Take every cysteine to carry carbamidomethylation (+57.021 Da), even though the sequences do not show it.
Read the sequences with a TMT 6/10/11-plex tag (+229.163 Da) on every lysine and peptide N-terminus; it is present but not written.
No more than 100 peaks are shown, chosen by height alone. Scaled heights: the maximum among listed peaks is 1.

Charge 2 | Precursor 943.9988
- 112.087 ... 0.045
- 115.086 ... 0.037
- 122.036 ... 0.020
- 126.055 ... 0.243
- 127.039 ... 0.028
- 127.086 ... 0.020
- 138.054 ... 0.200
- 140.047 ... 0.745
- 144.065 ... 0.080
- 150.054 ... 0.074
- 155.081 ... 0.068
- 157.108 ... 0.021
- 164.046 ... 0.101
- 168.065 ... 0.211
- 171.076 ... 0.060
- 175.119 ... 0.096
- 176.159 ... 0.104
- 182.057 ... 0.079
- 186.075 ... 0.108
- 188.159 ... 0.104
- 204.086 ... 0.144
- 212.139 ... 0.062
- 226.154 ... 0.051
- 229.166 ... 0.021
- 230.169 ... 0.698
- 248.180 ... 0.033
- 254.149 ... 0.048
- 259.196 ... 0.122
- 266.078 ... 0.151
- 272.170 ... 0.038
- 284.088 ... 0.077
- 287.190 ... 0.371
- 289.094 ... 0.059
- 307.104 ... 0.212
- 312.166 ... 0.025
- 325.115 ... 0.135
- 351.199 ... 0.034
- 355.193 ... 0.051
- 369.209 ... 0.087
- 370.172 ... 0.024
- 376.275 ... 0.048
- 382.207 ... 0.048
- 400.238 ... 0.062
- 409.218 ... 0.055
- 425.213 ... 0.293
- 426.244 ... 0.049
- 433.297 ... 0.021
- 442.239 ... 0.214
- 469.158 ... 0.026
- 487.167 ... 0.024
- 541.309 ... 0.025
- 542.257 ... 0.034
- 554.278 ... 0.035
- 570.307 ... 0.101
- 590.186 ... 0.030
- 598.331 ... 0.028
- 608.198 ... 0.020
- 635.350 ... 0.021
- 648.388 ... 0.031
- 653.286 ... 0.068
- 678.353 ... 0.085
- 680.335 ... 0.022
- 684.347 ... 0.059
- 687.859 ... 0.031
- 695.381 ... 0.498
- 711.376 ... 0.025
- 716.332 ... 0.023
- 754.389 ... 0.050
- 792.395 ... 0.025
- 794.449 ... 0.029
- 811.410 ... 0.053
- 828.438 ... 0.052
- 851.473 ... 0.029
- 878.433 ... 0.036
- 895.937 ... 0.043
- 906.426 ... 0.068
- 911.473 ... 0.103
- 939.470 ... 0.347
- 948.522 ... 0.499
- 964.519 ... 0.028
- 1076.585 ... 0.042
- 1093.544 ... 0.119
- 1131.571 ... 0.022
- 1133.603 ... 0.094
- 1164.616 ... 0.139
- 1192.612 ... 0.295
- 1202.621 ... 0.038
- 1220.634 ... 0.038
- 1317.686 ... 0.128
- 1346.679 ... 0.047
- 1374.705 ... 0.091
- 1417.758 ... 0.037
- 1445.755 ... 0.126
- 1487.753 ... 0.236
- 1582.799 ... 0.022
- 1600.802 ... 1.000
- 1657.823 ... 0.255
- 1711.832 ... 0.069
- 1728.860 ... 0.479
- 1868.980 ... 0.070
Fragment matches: y1 +R (175.119), y2 +P (272.170), y4 +P(+15.99)G (442.239), y5 +V (541.309), y6 +G (598.331), y7 +P (695.381), y8 +V (794.449), y9 +G (851.473), y10 +P (948.522), y11 +Q (1076.585), y12 +G (1133.603), y13 +S (1220.634), y14 +P (1317.686), y15 +G (1374.705), y15++ (687.859), y16 +P(+15.99) (1487.753), y17 +P(+15.99) (1600.802), b1 +G (287.190), b2 +P(+15.99) (400.238), b4 +P(+15.99)G (570.307), b6 +PS (754.389), b7 +G (811.410), b8 +Q (939.470), b10 +PG (1093.544), b11 +V (1192.612), b13 +PG (1346.679), b14 +V (1445.755), y1-H2O (157.108), y3-NH3 (312.166), y4-NH3 (425.213), y7-NH3 (678.353), y13-H2O (1202.621), y17-H2O (1582.799), y17-NH3++ (792.395), a1 (259.196), a8 (911.473), a11 (1164.616), a14 (1417.758), internal GP-CO (127.086), internal GP (155.081), internal P(+15.99)G (171.076), internal PGV (254.149), internal PGVP (351.199), internal PSGQ (370.172), internal QPGV (382.207), immonium R-NH3 (112.087), intact tag (230.169)
Suggested sequence: GP(+15.99)P(+15.99)GPSGQPGVPGVP(+15.99)GPR (75%)
Precursor neutral mass: 1885.983 Da

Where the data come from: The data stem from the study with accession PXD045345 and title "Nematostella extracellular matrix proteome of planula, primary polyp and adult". The analysed material came from Nematostella vectensis. The sample: material: decellularized mesoglea (extracellular matrix). Enzyme: trypsin. Analysis was carried out on Q Exactive.